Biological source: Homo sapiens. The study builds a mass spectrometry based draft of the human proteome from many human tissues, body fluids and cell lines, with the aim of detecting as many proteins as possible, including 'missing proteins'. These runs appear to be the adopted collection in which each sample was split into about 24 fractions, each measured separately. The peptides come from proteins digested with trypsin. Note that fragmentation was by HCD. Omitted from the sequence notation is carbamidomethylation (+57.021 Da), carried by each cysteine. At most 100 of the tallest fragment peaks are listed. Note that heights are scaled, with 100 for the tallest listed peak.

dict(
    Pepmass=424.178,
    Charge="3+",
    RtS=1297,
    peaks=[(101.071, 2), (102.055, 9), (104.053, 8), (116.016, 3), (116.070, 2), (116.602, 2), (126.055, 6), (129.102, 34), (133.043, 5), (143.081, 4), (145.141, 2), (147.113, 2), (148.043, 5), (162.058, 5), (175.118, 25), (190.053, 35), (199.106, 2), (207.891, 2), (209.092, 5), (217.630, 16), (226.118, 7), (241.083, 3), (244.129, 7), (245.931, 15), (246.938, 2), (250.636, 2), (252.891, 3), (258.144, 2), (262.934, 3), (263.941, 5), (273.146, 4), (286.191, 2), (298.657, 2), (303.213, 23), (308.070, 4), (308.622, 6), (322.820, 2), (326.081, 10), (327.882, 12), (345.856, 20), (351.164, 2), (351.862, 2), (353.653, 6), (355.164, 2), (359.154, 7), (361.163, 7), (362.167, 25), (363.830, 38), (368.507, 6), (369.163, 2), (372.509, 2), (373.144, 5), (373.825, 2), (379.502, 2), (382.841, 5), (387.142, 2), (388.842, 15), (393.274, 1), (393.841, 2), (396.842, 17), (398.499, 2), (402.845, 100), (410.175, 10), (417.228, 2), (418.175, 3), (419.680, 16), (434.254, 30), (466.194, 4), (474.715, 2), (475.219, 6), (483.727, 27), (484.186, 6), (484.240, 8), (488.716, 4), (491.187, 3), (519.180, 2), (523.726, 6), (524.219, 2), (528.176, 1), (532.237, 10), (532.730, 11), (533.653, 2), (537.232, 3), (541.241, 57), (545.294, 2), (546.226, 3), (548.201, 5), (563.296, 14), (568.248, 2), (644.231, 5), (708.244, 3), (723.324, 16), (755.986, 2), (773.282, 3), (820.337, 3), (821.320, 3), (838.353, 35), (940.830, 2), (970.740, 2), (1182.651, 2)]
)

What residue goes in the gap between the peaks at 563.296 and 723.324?
Observed 160.028, residue mass 160.031, matched to cysteine (C) with carbamidomethylation.

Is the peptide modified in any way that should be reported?
Yes, the following: acetylation on the N-terminus and oxidation on M1.

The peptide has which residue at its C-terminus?
R (arginine).

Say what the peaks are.
102.055 imm E; 104.053 imm M; 133.043 imm C(cam); 162.058 a1+; 175.118 y1+; 190.053 b1+; 217.630 y3++; 241.083 b2-CH4SO+; 244.129 internal DK; 273.146 y4-H2O++; 303.213 y2+; 322.820 y7+++; 353.653 y5-NH3++; 359.154 internal DKD; 361.163 y8+++; 362.167 y5++; 402.845 precursor-CH4SO+++; 417.228 y3-NH3+; 418.175 precursor-H2O+++; 419.680 y6++; 434.254 y3+; 475.219 y7-NH3++; 483.727 y7++; 532.237 y8-H2O++; 532.730 y8-NH3++; 541.241 y8++; 548.201 b4+; 563.296 y4+; 644.231 b5-CH4SO+; 723.324 y5+; 820.337 y6-H2O+; 821.320 y6-NH3+; 838.353 y6+

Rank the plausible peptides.
[+42.0106]-M[+15.9949]DKDCEMKR
Confidence: almost certain, 99%